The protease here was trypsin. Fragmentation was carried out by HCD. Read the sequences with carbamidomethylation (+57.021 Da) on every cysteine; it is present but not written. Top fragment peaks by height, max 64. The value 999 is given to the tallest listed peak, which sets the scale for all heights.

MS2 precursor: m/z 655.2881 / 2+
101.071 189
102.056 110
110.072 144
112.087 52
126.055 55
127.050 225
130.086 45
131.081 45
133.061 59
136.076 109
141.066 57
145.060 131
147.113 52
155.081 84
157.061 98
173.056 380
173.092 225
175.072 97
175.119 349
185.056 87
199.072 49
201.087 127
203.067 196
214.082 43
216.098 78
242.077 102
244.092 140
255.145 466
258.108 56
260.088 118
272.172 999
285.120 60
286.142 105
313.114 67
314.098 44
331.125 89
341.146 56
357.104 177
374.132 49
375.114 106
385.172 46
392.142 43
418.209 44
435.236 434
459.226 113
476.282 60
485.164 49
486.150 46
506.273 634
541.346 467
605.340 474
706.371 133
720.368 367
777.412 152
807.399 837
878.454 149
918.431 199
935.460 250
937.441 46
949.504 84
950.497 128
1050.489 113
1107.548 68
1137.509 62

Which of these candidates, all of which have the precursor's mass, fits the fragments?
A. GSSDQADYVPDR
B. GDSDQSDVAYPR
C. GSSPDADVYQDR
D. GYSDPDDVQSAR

Choice B (GDSDQSDVAYPR). Tally of matched b and y ions: 3 for A, 13 for B, 3 for C and 1 for D.

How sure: very high, 99%
Ions assigned:
m/z 101.071: Imm-Q
m/z 112.087: Imm-R-NH3
m/z 136.076: Imm-Y
m/z 145.060: a2
m/z 173.056: b2
m/z 175.072: int. DS-CO
m/z 175.119: y1
m/z 185.056: int. DS-H2O
m/z 203.067: int. DS
m/z 216.098: int. QS
m/z 242.077: b3-H2O
m/z 244.092: int. DQ
m/z 255.145: y2-NH3
m/z 260.088: b3
m/z 272.172: y2
m/z 286.142: int. DVA
m/z 313.114: int. SDQ-H2O
m/z 331.125: int. SDQ
m/z 357.104: b4-H2O
m/z 375.114: b4
m/z 418.209: y3-NH3
m/z 435.236: y3
m/z 459.226: y8-H2O^2
m/z 485.164: b5-H2O
m/z 486.150: b5-NH3
m/z 506.273: y4
m/z 605.340: y5
m/z 720.368: y6
m/z 807.399: y7
m/z 918.431: y8-NH3
m/z 935.460: y8
m/z 1050.489: y9
m/z 1137.509: y10
Looks chimeric with: AEGTATATETLSR [z=2] - b2 201.087, b3 258.108, y4 476.282, y6 706.371, y7 777.412, y8 878.454